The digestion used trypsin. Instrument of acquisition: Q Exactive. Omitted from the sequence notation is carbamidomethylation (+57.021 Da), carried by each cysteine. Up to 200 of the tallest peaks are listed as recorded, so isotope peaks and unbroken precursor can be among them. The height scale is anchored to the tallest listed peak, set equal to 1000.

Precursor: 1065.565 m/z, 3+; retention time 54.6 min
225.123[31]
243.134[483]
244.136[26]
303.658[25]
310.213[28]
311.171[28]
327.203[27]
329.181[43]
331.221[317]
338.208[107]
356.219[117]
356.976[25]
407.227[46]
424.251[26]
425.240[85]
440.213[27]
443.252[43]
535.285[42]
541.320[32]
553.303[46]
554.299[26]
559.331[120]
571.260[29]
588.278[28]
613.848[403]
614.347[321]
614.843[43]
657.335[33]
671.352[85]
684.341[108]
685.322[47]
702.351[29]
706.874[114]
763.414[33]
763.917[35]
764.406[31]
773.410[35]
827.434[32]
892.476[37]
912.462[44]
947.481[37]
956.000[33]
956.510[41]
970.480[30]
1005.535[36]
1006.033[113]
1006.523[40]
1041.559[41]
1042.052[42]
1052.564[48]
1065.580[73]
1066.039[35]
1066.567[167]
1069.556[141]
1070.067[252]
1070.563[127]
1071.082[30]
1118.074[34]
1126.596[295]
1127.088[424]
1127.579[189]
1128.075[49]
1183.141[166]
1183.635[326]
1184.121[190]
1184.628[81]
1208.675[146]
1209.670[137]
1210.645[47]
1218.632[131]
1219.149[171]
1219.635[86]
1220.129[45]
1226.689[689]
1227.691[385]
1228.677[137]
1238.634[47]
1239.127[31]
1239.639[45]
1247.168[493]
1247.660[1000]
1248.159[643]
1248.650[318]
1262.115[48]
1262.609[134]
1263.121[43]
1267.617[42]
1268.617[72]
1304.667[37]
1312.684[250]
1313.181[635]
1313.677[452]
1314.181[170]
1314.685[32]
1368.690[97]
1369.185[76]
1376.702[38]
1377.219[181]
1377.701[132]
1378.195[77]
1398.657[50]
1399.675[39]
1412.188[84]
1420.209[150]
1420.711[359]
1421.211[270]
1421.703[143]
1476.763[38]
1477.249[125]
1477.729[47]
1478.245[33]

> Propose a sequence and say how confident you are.
ELLSQMGALNGAVQEQLADPASAILDIDRR
Confidence: 99%

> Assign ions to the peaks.
331.221 is y2, 559.331 is y4, 1226.689 is y11, 613.848 is y11++, 671.352 is y12++, 706.874 is y13++, 763.414 is y14++, 827.434 is y15++, 956.000 is y17++, 1005.535 is y18++, 1069.556 is y20++, 1126.596 is y21++, 1183.141 is y22++, 1218.632 is y23++, 1247.168 is y24++, 1312.684 is y25++, 1376.702 is y26++, 1420.209 is y27++, 1476.763 is y28++, 243.134 is b2, 356.219 is b3, 443.252 is b4, 702.351 is b6, 541.320 is y4-H2O, 657.335 is y5-NH3, 1041.559 is y9-NH3, 1208.675 is y11-H2O, 947.481 is y17-NH3++, 1118.074 is y21-NH3++, 1238.634 is y24-NH3++, 225.123 is b2-H2O, 338.208 is b3-H2O, 425.240 is b4-H2O, 553.303 is b5-H2O, 684.341 is b6-H2O, 685.322 is b6-NH3, 1267.617 is b13-NH3, 311.171 is int. LSQ-H2O, 329.181 is int. LSQ, 244.136 is b2 isotope, 614.347 is y11++ isotope, 614.843 is y11++ 2nd isotope, 763.917 is y14++ isotope, 956.510 is y17++ isotope, 1127.088 is y21++ isotope, 1183.635 is y22++ isotope, 1209.670 is y11-H2O isotope, 1227.691 is y11 isotope, 1239.127 is y24-NH3++ isotope, 1239.639 is y24-NH3++ 2nd isotope, 1247.660 is y24++ isotope, 1248.159 is y24++ 2nd isotope, 1248.650 is y24++ 3rd isotope, 1313.181 is y25++ isotope, 1313.677 is y25++ 2nd isotope, 1314.181 is y25++ 3rd isotope, 1420.711 is y27++ isotope, 1421.211 is y27++ 2nd isotope, 1421.703 is y27++ 3rd isotope

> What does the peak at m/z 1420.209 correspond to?
m/z 1420.209 is identified as y27++, representing the last 27 residues (SQMGALNGAVQEQLADPASAILDIDRR), charge 2+.

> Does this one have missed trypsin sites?
Uncut after R29; total 1.